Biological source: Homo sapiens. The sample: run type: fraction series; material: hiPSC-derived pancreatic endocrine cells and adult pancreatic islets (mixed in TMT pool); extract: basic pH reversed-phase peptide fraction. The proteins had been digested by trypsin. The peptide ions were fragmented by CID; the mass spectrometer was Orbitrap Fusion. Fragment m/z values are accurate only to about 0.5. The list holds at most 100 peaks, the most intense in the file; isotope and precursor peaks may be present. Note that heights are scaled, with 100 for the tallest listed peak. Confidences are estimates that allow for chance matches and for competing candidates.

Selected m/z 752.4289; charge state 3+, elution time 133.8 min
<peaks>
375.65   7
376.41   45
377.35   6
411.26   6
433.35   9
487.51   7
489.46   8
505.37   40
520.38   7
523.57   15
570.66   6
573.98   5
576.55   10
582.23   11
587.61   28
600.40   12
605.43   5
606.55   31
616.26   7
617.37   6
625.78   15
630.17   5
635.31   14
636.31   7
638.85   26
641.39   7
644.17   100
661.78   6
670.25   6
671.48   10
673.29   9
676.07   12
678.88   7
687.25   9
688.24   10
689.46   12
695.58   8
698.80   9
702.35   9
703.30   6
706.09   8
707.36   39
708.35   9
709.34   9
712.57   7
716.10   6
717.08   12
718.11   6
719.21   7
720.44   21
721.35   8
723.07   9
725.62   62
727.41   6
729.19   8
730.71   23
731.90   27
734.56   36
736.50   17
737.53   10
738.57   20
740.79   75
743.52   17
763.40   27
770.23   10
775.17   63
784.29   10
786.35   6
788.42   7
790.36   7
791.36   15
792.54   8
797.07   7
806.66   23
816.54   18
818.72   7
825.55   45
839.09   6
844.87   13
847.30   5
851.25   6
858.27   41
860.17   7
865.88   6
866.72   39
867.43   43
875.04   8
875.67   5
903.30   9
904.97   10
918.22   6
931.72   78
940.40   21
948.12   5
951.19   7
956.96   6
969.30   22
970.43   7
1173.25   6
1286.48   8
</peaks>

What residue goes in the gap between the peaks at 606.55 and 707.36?
It works out to 100.81, which fits threonine (T) (residue mass 101.05).

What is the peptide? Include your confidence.
[TMT6plex]-TVGIYPNAQIYVTTEK[TMT6plex]
Confidence in the match: almost certain, 99%

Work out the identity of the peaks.
376.41 (y1), 377.35 (y1 13C), 505.37 (y2), 523.57 (b8^2), 587.61 (b9^2), 600.40 (b4), 606.55 (y3), 641.39 (y9^2), 644.17 (b10^2), 689.46 (y4-18 or y10-18^2), 698.80 (y10^2), 707.36 (y4), 708.35 (y4 13C), 725.62 (b11^2), 763.40 (b5), 775.17 (b12^2), 788.42 (y5-18), 806.66 (y5), 816.54 (b13-18^2), 825.55 (b13^2), 931.72 (b15-18^2)

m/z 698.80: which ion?
That's y10^2 at m/z 698.80, in other words the last 10 residues (NAQIYVTTEK), charge 2+.

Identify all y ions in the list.
y1, y2, y3, y4, y5, y9 and y10.